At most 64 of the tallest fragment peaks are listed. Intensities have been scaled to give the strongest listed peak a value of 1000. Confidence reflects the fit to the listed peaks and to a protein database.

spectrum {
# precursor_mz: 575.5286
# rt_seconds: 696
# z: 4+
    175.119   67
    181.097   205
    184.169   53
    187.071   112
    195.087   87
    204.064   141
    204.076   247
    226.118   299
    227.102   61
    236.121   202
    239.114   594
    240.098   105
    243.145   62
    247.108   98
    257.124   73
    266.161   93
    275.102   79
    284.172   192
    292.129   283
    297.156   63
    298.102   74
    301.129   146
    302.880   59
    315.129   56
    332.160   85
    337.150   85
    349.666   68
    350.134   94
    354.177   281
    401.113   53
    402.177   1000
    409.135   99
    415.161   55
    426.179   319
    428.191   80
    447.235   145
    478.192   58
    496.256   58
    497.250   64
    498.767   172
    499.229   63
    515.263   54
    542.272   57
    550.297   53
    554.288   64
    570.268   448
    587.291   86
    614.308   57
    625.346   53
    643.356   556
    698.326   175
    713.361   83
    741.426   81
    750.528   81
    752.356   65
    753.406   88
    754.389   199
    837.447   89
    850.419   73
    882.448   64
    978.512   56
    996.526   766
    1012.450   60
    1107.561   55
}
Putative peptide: THYPAQQGEYQPQQPVYHK
Confidence: very strong
Mods: none
Chemical formula: C104H147N29O31
Theoretical neutral mass: 2298.0818 Da
Mass error: +1.5 ppm
Matched intensity: 68%
Cleavages seen: 10 of 18
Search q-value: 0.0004
Organism: Mus musculus
Measured neutral mass: 2298.085 Da
Order taken from the database: T1-H2, Q7-E9, Y10-Q11, P12-Q14, P15-V16, H18-K19
Peak annotations:
187.071	GE internal
226.118	QP internal
239.114	b2
257.124	QQ internal
266.161	y2-18
284.172	y2
292.129	YQ internal
297.156	PAQ internal
301.129	HY internal
315.129	QGE internal
332.160	YPA internal
349.666	b6^2
350.134	GEY internal
354.177	QPQ internal
402.177	b3
447.235	y3
478.192	QGEY internal
497.250	PVYH internal
498.767	y8^2
499.229	b4
542.272	a5
550.297	PQQPV internal
554.288	y9-17^2
570.268	b5
643.356	y5
698.326	b6
713.361	PQQPVY internal
754.389	y6-17
882.448	y7-17
996.526	y8
1012.450	b9
1107.561	y9-17

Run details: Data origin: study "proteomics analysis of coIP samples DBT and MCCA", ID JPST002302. The sample is from Mus musculus. Conditions of this sample: treatment: IgG control pull-down. The proteins underwent trypsin digestion. Fragmentation was carried out by HCD, with Q Exactive as the instrument.